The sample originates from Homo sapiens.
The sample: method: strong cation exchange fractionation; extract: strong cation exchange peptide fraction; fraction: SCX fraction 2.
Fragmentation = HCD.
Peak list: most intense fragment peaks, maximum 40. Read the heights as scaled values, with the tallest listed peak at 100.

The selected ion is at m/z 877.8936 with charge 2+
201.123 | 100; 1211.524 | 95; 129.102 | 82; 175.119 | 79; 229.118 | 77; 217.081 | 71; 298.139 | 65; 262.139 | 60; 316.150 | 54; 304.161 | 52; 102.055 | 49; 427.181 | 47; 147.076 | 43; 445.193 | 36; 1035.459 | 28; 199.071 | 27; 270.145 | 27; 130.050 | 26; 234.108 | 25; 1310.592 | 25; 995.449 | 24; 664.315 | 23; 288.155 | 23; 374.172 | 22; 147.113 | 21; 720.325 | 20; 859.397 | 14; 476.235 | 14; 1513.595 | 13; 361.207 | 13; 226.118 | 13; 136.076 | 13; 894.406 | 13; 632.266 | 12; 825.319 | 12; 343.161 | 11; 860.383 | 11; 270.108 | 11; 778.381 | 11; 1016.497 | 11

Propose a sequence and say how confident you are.
1. DLSEVSETTESTDVKD (confidence 99%)

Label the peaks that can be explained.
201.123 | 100 [a2+]; 1211.524 | 95 [y11+]; 129.102 | 82 [?]; 175.119 | 79 [?]; 229.118 | 77 [b2+]; 217.081 | 71 [internal-SE]; 298.139 | 65 [b3-H2O+]; 262.139 | 60 [y2+]; 316.150 | 54 [b3+]; 304.161 | 52 [?]; 102.055 | 49 [imm E]; 427.181 | 47 [b4-H2O+]; 147.076 | 43 [?]; 445.193 | 36 [b4+]; 1035.459 | 28 [?]; 199.071 | 27 [internal-SE-H2O]; 270.145 | 27 [?]; 130.050 | 26 [?]; 234.108 | 25 [?]; 1310.592 | 25 [y12+]; 995.449 | 24 [y9+]; 664.315 | 23 [y6+]; 288.155 | 23 [a3+]; 374.172 | 22 [?]; 147.113 | 21 [?]; 720.325 | 20 [y13++]; 859.397 | 14 [?]; 476.235 | 14 [y4+]; 1513.595 | 13 [?]; 361.207 | 13 [y3+]; 226.118 | 13 [?]; 136.076 | 13 [?]; 894.406 | 13 [y8+]; 632.266 | 12 [?]; 825.319 | 12 [?]; 343.161 | 11 [?]; 860.383 | 11 [?]; 270.108 | 11 [?]; 778.381 | 11 [?]; 1016.497 | 11 [?]

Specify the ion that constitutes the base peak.
The peak at m/z 201.123 is a2+: the first 2 residues (DL), charge 1+, minus CO.

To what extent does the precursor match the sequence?
Theory gives m/z 877.8944; the error is then -0.9 ppm.

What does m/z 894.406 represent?
At m/z 894.406 the ion is y8+, which denotes the last 8 residues (TESTDVKD), charge 1+.

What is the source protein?
N-alpha-acetyltransferase 10 (NAA10, P41227), residues 211 to 226.